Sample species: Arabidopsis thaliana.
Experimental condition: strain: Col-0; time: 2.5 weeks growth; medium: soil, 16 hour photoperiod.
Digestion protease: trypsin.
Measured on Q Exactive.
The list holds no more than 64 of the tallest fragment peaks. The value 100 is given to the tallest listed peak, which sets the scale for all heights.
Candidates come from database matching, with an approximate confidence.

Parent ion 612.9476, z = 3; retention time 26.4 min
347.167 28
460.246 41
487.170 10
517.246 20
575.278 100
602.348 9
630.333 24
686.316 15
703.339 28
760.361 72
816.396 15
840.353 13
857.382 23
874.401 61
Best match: AMKDAIEGM[+15.9949]NGQDLDGR
Confidence: secure, 99%
Mods: oxidation on M9
Calculated monoisotopic mass: 1835.8142 Da
Backbone bonds with an ion: 9 of 16
Identified fragments: [(347.167, "y3"), (460.246, "y4"), (517.246, "b5"), (575.278, "y5"), (630.333, "b6"), (686.316, "y6-NH3"), (703.339, "y6"), (760.361, "y7"), (816.396, "b8"), (857.382, "y8-NH3"), (874.401, "y8")]